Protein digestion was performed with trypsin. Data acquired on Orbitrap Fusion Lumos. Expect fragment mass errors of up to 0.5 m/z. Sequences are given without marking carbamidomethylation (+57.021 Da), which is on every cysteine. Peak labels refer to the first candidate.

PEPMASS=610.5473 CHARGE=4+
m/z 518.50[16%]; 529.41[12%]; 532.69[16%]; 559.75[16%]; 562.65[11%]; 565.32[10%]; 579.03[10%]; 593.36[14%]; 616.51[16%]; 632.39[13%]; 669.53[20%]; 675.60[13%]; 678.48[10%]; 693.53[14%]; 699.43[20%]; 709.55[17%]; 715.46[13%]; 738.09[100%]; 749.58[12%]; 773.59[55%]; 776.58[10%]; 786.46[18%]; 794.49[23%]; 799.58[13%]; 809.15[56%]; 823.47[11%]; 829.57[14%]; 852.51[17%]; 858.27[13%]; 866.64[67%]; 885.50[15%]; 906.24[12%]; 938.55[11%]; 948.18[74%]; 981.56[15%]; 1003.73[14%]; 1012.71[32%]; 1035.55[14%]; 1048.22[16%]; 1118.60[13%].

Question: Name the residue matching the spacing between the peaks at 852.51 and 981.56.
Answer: Delta = 129.05; match: glutamate (E) (residue mass 129.04).

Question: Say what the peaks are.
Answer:
y5 529.41
y11²⁺ 616.51
y18³⁺ 675.60
y12²⁺ 709.55
y7 715.46
y13²⁺ 738.09
y14²⁺ 773.59
b15²⁺ 794.49
y15²⁺ 809.15
b8 823.47
y8 852.51
y16²⁺ 866.64
y17²⁺ 948.18
y9 981.56
y18²⁺ 1012.71
y19²⁺ 1048.22
y10 1118.60

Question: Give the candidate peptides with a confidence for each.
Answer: GVTSAEYDAAGWLHEHADGALLR, 99%